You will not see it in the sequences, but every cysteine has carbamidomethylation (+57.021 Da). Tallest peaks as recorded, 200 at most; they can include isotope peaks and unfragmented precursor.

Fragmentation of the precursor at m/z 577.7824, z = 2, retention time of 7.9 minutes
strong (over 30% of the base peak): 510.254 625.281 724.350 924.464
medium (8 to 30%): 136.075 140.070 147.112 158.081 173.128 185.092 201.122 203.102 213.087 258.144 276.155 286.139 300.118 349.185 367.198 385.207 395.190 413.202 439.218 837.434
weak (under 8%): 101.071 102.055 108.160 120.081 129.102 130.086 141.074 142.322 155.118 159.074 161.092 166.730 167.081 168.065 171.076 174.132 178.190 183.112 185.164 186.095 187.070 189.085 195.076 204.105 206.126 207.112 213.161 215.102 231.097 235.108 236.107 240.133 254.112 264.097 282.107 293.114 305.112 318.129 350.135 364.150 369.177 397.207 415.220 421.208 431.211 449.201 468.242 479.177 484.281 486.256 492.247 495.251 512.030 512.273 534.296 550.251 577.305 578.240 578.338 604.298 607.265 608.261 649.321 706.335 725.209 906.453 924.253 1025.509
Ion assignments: 147.11 y1 +K, 276.16 y2 +E, 439.22 y3 +Y, 510.25 y4 +A, 625.28 y5 +D, 724.35 y6 +V, 837.43 y7 +L, 924.46 y8 +S, 1025.51 y9 +T, 231.10 b2 +ET, 318.13 b3 +S, 431.21 b4 +L, 129.10 y1-H2O, 130.09 y1-NH3, 258.14 y2-H2O, 421.21 y3-H2O, 492.25 y4-H2O, 607.27 y5-H2O, 706.34 y6-H2O, 906.45 y8-H2O, 213.09 b2-H2O, 300.12 b3-H2O, 413.20 b4-H2O, 512.27 b5-H2O, 102.06 a1, 203.10 a2, 161.09 int(TS-CO), 171.08 int(TS-H2O), 173.13 int(SL-CO), 183.11 int(SL-H2O), 185.16 int(LV-CO), 187.07 int(DA), 189.09 int(TS), 201.12 int(SL), 207.11 int(AY-CO), 213.16 int(LV), 215.10 int(VD), 235.11 int(AY), 286.14 int(VDA), 293.11 int(YE), 350.14 int(DAY), 364.15 int(AYE), 415.22 int(SLVD), 449.20 int(VDAY), 479.18 int(DAYE), 136.08 imm. Y, 174.13 int(SL-CO) isotope, 204.11 a2 isotope
Potential peptides:
- ETSLVDAYEK (prob. 0.99)
Elemental formula: C50H79N11O20
Monoisotopic mass: 1153.5503 Da
Precursor mass error: -0.0 ppm
Matched intensity: 76%
Cleavages seen: 9 of 9
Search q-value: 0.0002
Observed mass: 1153.550 Da

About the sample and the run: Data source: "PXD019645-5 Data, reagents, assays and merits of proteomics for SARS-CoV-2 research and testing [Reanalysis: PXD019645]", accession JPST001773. Cell lysate digested and fractionated offline (about 48 fractions); fractions analysed by LC-MS/MS on an Orbitrap Fusion Lumos, processed with MaxQuant. The digest was prepared with trypsin. Instrument used: Orbitrap Fusion Lumos.